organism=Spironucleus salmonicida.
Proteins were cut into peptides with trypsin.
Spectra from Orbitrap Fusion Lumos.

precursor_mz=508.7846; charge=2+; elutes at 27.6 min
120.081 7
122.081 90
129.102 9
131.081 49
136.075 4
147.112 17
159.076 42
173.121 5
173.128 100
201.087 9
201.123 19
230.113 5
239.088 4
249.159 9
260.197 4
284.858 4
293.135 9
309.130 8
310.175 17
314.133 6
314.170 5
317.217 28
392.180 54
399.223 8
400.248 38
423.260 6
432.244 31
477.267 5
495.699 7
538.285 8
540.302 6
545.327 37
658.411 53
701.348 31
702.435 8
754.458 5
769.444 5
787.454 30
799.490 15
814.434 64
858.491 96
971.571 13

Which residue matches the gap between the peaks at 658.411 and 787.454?
Gap of 129.043 observed, consistent with residue mass 129.043 for glutamate (E).

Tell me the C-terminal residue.
It is lysine (K).

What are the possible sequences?
SAAELLDGLK
How sure: firm

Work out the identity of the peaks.
y8	858.491
y6	658.411
a2	131.081
b2	159.076
y5	545.327
y4	432.244
y7	787.454
y3	317.217
y1	147.112
y1-H2O	129.102
internal-AE	201.087
internal-LLDG	399.223
y7-H2O	769.444
b3	230.113
internal-AEL	314.170
y2	260.197